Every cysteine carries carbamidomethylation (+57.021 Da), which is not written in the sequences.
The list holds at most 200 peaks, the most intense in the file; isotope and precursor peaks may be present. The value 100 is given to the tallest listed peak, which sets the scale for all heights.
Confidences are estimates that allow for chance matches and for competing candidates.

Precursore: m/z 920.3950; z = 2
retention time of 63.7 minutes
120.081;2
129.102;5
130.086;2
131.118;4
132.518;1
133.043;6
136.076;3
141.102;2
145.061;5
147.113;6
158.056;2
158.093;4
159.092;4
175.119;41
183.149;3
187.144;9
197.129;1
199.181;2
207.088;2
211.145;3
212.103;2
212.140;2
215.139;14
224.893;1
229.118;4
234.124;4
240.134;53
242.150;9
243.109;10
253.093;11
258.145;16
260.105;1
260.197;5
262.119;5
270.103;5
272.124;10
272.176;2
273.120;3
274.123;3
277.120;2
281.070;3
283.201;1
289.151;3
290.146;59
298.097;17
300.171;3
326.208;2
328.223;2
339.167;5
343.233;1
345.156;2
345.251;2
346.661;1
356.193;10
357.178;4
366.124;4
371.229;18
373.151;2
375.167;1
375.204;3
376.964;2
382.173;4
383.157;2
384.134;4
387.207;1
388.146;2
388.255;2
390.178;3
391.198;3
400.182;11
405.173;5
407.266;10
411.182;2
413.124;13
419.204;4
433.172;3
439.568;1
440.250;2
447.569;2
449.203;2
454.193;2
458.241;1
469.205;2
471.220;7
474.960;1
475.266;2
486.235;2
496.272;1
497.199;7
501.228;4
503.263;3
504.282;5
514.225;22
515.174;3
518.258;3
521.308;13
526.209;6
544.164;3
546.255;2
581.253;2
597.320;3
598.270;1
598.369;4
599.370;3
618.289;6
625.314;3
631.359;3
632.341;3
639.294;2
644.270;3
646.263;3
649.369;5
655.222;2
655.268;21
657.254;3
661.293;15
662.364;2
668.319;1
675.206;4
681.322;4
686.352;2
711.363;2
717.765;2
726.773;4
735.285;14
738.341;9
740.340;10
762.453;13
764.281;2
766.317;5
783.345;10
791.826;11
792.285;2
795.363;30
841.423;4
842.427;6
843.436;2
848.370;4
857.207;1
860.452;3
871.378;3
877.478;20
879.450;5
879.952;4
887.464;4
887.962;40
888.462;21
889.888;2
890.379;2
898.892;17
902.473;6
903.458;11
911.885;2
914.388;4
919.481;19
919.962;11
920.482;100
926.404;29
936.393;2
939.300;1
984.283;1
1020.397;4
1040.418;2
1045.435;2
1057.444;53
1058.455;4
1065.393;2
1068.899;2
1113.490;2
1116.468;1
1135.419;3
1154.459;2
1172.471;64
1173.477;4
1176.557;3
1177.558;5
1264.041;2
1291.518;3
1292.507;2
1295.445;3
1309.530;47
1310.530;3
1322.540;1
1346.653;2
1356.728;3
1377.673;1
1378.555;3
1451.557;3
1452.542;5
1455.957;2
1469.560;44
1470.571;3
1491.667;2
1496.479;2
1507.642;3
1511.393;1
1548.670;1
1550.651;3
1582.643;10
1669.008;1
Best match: (carb)-TLLCHDMMGGYLDDR (prob. 99%)
Error: +0.3 ppm | Explained intensity: 50% | Backbone bonds with an ion: 14 of 14 | Taxon: Homo sapiens | Residues the ladder does not order: none
Fragment assignments: 133.043 is Imm-C(cam) | 136.076 is Imm-Y | 145.061 is b1 | 158.093 is y1-NH3 | 175.119 is y1 | 229.118 is internal-LD | 240.134 is b2-H2O | 253.093 is internal-HD | 258.145 is b2 | 270.103 is internal-CH-CO | 273.120 is y2-NH3 | 274.123 is internal-LC | 290.146 is y2 | 298.097 is internal-CH | 343.233 is a3 | 371.229 is b3 | 384.134 is internal-HDM | 387.207 is internal-LLC | 388.146 is y3-NH3 | 391.198 is internal-GGYL | 405.173 is y3 | 411.182 is internal-LCH | 413.124 is internal-CHD | 449.203 is internal-GYLD | 501.228 is y4-NH3 | 515.174 is internal-HDMM | 518.258 is y4 | 526.209 is internal-LCHD | 544.164 is internal-CHDM | 646.263 is y11-H2O++ | 655.268 is y11++ | 668.319 is b5 | 681.322 is y5 | 726.773 is y12-NH3++ | 735.285 is y12++ | 738.341 is y6 | 783.345 is b6 | 791.826 is y13++ | 795.363 is y7 | 848.370 is y14++ | 911.885 is prec-NH3++ | 914.388 is b7 | 926.404 is y8 | 1040.418 is y9-NH3 | 1045.435 is b8 | 1057.444 is y9 | 1058.455 is y9 13C | 1154.459 is y10-H2O | 1172.471 is y10 | 1173.477 is y10 13C | 1291.518 is y11-H2O | 1309.530 is y11 | 1310.530 is y11 13C | 1322.540 is b11 | 1451.557 is y12-H2O | 1452.542 is y12-NH3 | 1469.560 is y12 | 1470.571 is y12 13C | 1550.651 is b13 | 1582.643 is y13

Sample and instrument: Taxonomy: Homo sapiens. Experimental condition: clinical group: histologically normal; time: adult; material: CD4+ T cells; extract: basic reversed-phase peptide fractionation; method: basic reversed-phase fractionation, LTQ Orbitrap Elite; fraction: 11. Protease: trypsin. The spectra were recorded with HCD fragmentation.